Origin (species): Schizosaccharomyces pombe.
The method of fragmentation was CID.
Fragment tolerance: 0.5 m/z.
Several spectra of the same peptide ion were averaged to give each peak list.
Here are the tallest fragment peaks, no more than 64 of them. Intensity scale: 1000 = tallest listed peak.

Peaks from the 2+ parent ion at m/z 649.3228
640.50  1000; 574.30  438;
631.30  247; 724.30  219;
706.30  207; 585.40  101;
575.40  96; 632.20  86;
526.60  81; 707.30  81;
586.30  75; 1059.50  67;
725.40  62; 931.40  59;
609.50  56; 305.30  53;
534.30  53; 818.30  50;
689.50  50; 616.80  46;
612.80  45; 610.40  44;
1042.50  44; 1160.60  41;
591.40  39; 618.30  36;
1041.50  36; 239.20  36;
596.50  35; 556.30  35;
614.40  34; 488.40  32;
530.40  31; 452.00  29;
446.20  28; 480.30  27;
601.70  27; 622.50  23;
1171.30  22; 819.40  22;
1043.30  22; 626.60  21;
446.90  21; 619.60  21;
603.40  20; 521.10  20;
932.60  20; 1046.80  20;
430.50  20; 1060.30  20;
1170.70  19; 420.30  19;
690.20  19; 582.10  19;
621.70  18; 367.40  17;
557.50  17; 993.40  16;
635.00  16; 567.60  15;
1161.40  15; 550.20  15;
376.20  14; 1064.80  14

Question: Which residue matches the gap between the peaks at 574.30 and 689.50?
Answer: The residue mass of aspartate (D) is 115.03, which matches the gap of 115.20.

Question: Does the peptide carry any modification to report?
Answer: Negative.

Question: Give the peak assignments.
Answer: 305.30 [y3 +ASK], 376.20 [y4 +A], 574.30 [y6 +PT], 689.50 [y7 +D], 818.30 [y8 +E], 931.40 [y9 +I], 1059.50 [y10 +Q], 530.40 [y10++], 1160.60 [y11 +T], 239.20 [b2 +HT], 480.30 [b4 +QI], 724.30 [b6 +ED], 993.40 [b9 +PTA], 556.30 [y6-H2O], 1041.50 [y10-H2O], 1042.50 [y10-NH3], 591.40 [b5-H2O], 706.30 [b6-H2O], 640.50 [precursor-H2O++], 575.40 [y6 isotope], 725.40 [b6 isotope], 819.40 [y8 isotope], 932.60 [y9 isotope], 1043.30 [y10-NH3 isotope], 1060.30 [y10 isotope], 1161.40 [y11 isotope]

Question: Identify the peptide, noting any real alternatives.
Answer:
  HTQIEDPTAASK [almost certain, 99%]

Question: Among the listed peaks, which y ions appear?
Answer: y3, y4, y6, y7, y8, y9, y10 and y11.